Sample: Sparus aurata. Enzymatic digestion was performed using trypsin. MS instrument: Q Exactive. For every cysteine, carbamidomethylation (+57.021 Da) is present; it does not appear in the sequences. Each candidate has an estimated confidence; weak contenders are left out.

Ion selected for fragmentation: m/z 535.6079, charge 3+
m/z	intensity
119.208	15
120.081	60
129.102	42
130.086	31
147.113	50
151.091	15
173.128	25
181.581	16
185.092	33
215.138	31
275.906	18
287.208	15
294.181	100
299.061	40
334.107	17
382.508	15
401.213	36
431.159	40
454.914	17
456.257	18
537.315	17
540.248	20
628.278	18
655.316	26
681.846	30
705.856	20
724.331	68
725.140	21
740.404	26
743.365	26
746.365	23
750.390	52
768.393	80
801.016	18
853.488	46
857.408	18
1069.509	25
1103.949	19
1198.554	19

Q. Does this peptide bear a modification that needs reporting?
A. No, there is none to report.

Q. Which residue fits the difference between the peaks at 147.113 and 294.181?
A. The observed gap, 147.068, agrees with the residue mass of phenylalanine (F), 147.068.

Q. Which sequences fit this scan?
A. {"IEGRPGASLPSMDFK": 0.99}

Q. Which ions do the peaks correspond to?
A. 120.081 (imm. F), 129.102 (y1-18), 130.086 (y1-17), 147.113 (y1), 185.092 (internal PS), 215.138 (a2), 294.181 (y2), 334.107 (internal SMD), 431.159 (internal PSMD), 456.257 (b4), 540.248 (y4), 681.846 (y13^2), 724.331 (y6), 740.404 (a8), 746.365 (y14^2), 750.390 (b8-18), 768.393 (b8)

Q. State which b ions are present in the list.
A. b4 and b8.